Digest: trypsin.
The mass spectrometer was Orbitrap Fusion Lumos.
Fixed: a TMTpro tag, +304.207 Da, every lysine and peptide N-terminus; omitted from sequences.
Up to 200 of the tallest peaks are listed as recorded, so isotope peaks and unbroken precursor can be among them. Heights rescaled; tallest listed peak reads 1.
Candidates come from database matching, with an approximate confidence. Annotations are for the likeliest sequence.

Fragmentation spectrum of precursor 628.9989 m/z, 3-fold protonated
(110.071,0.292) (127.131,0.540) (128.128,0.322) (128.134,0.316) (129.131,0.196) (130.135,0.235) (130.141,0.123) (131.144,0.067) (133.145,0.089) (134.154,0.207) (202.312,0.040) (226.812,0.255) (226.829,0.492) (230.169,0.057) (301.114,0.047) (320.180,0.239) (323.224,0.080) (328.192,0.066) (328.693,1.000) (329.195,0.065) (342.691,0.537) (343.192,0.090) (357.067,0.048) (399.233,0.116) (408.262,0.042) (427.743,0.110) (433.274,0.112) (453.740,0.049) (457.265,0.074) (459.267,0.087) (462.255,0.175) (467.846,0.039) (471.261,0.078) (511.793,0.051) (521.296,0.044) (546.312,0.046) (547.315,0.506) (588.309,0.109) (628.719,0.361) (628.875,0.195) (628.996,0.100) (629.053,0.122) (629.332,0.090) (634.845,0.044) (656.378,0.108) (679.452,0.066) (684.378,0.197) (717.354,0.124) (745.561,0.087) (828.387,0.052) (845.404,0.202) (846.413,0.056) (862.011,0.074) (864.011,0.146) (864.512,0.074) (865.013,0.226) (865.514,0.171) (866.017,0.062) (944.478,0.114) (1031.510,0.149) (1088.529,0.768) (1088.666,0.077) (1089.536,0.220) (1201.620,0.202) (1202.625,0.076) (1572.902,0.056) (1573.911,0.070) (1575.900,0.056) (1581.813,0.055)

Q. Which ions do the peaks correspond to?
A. 110.071 immonium H, 127.131 reporter, 128.128 reporter, 128.134 reporter, 129.131 reporter, 130.135 reporter, 130.141 reporter, 131.144 reporter, 133.145 reporter, 134.154 reporter, 301.114 EGN internal, 342.691 b3 2+, 343.192 b3 2+ isotope, 399.233 b4 2+, 427.743 b5 2+, 433.274 b1, 459.267 y4, 462.255 b6-H2O 2+, 471.261 b6 2+, 511.793 b7-H2O 2+, 547.315 b2, 588.309 y5, 628.996 prec 3+, 629.332 prec 3+ isotope, 656.378 a3, 684.378 b3, 717.354 y6, 828.387 y7-NH3, 845.404 y7, 846.413 y7 isotope, 944.478 y8, 1031.510 y9, 1088.529 y10, 1089.536 y10 isotope, 1201.620 y11, 1202.625 y11 isotope

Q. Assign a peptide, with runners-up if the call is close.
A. {"QNHLGSVQEEGNLR": "99%"}

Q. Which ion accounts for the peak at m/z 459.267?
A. The peak at m/z 459.267 belongs to y4, i.e. the last 4 residues (GNLR), charge 1+.

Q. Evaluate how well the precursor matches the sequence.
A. With a calculated m/z of 628.9998, the error comes to -1.4 ppm.